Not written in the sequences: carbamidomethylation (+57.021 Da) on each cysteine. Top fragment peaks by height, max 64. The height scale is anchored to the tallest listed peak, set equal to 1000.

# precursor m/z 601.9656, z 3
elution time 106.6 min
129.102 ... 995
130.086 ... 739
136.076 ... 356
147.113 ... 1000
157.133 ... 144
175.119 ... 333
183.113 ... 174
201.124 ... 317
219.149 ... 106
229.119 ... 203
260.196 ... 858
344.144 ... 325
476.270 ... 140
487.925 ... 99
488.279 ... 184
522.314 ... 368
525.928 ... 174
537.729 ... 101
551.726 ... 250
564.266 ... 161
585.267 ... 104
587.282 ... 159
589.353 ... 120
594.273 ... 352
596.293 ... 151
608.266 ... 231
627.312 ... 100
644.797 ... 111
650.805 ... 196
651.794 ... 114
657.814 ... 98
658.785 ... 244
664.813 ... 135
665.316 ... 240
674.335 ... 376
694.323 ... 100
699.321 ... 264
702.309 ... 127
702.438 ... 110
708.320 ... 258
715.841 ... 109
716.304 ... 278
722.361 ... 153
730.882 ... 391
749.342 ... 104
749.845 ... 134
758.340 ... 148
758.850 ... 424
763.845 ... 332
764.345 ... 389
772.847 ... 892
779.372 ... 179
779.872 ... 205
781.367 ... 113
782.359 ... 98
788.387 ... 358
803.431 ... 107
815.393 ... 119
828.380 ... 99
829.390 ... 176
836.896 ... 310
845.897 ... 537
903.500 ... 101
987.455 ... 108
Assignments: y1 = 147.113, y2 = 260.196, y4 = 476.270, y5 = 589.353, y6 = 702.438, y12(2+) = 674.335, y14(2+) = 788.387, y14(3+) = 525.928, y15(2+) = 845.897, y15(3+) = 564.266, b2 = 229.119, b3 = 344.144, b10(2+) = 551.726, b11(2+) = 608.266, b12(2+) = 664.813, b13(2+) = 708.320, b14(2+) = 772.847, b15(2+) = 829.390, y1-H2O = 129.102, y1-NH3 = 130.086, y13-NH3(2+) = 722.361, y14-NH3(2+) = 779.872, y15-H2O(2+) = 836.896, b13-H2O(2+) = 699.321, b14-H2O(2+) = 763.845, a2 = 201.124, precursor-NH3(3+) = 596.293, b14-H2O(2+) 13C = 764.345
Hits:
  LDDIGHNGLELISEIK with a calcium ion in place of two protons (+37.947 Da) (unlocalised): high
Source protein: Probable transaldolase (tal, A0ABM5M2D4)
Species: Bacillus atrophaeus
Observed mass: 1802.875 Da

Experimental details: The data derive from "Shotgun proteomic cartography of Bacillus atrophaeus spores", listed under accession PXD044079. Species: Bacillus atrophaeus ATCC 9372. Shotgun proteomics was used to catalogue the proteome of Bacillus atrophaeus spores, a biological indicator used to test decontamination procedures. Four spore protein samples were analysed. The sample: strain: ATCC 9372; material: spores; extract: SDS-PAGE single band, trypsin digest. The proteins were cleaved with trypsin. For these measurements the instrument was Q Exactive HF.